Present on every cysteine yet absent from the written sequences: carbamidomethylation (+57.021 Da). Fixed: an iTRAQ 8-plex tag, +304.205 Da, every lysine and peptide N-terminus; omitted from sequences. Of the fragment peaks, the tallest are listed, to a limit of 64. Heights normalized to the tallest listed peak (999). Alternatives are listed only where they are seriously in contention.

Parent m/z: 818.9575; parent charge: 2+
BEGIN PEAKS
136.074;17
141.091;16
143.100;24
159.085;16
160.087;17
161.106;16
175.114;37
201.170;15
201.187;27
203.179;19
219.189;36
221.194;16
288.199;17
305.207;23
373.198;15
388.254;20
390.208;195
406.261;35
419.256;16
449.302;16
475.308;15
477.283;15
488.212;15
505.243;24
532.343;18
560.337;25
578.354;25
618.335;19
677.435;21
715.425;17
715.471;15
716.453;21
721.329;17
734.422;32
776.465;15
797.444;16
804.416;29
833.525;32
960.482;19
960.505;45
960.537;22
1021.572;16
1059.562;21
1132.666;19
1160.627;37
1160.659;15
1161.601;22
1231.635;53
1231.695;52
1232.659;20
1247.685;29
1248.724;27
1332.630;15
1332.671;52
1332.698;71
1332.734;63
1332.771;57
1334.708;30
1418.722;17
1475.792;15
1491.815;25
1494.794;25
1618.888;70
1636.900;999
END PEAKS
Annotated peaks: y4 at 390.21, y5 at 505.24, y7 at 804.42, y9 at 960.48, y10 at 1059.56, y11 at 1160.63, y12 at 1231.64, b1 at 406.26, b3 at 578.35, b5 at 734.42, b8 at 1132.67, b9 at 1247.69, y5-NH3 at 488.21, b3-H2O at 560.34, a2 at 449.30, precursor at 1636.90
Peptide: TATVGVWIDAGSR
Reliability: confident, 99%
Modifications: only the fixed ones | Molecular formula: C65[13C]7H117N20[15N]O22 | Theoretical neutral mass: 1635.8887 Da | Error: +7.2 ppm | Matched intensity: 56% | Bonds covered: 8 of 12 | Order taken from the database: W7-I8, A10-R13

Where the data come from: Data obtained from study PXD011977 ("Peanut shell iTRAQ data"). Sample species: Arachis hypogaea. Enzyme: trypsin. Instrument of acquisition: TripleTOF 5600.